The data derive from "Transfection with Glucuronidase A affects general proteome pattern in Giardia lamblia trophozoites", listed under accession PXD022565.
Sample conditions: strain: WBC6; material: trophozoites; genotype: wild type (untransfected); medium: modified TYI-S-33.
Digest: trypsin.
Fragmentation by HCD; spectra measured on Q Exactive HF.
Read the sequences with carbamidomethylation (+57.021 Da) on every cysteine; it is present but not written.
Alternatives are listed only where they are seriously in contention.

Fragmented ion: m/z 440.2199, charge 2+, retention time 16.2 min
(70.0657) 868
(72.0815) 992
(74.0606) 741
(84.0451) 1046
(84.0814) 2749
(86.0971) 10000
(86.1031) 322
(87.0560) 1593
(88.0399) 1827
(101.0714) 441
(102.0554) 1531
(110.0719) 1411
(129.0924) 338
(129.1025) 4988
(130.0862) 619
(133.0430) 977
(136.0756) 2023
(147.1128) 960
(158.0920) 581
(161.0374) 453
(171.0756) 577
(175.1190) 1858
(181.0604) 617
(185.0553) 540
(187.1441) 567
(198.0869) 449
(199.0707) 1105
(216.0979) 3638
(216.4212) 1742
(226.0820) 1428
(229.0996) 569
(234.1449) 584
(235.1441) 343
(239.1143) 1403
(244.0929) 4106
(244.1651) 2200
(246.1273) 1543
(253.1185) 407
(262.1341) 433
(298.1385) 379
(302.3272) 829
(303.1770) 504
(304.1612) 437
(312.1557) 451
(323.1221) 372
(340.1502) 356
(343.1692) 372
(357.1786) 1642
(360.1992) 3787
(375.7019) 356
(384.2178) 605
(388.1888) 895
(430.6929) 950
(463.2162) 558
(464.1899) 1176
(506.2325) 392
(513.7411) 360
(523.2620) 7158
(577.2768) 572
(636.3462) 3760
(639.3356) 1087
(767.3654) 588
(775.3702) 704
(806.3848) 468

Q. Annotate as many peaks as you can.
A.
175.12: y1
303.18: y3
360.20: y4
523.26: y5
262.13: y5++
636.35: y6
244.09: b2
357.18: b3
158.09: y1-NH3
343.17: y4-NH3
506.23: y5-NH3
226.08: b2-H2O
340.15: b3-NH3
87.06: a1
216.10: a2
463.22: internal ELYG
84.05: E-H2O immonium
86.10: L/I immonium
102.06: E immonium
136.08: Y immonium

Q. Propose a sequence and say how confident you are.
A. NELYGGAR
Confidence in the match: very strong

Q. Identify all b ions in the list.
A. b2 and b3.

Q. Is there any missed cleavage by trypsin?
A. No missed cleavages.

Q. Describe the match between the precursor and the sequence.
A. That is an error of +0.7 ppm, since the calculated m/z is 440.2196.

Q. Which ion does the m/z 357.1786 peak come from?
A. The peak at m/z 357.1786 comes from b3, that is, the first 3 residues (NEL), charge 1+.